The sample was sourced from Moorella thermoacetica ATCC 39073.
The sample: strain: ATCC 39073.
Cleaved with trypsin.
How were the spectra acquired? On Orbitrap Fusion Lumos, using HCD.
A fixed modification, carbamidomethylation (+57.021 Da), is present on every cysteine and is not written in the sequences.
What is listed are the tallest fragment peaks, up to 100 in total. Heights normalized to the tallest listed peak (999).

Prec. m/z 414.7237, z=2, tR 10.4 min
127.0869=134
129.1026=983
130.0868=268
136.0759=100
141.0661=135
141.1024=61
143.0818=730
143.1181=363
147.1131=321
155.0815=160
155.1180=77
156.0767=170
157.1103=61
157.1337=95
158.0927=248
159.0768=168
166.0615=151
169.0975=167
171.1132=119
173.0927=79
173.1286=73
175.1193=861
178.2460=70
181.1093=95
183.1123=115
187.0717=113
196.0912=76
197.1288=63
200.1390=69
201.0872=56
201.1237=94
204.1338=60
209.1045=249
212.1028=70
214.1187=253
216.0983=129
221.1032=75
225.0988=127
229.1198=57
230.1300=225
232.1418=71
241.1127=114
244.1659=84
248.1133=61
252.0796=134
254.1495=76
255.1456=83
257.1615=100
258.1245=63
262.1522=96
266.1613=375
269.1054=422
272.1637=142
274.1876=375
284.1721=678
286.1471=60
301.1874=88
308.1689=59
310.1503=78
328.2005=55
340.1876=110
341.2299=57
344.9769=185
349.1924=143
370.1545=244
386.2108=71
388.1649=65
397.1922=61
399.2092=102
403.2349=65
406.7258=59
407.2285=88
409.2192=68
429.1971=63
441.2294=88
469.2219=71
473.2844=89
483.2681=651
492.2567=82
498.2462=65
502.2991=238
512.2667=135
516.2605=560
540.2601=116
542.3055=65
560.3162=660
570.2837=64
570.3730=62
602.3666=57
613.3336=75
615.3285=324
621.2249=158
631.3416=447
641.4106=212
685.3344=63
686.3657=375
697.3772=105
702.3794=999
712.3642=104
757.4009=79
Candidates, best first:
1. AAAVTMHK, 0.99
PTMs: none; Elemental formula: C35H61N11O10S; Theoretical neutral mass: 827.4324 Da; Error: +0.6 ppm; Measured neutral mass: 827.433 Da
Matched peaks: y1 at 147.1131 | y2 at 284.1721 | y4 at 516.2605 | y5 at 615.3285 | y5++ at 308.1689 | y6 at 686.3657 | y7 at 757.4009 | b2 at 143.0818 | b3 at 214.1187 | y1-H2O at 129.1026 | y1-NH3 at 130.0868 | y2-H2O at 266.1613 | y4-H2O at 498.2462 | int TMH at 370.1545 | int VTMH at 469.2219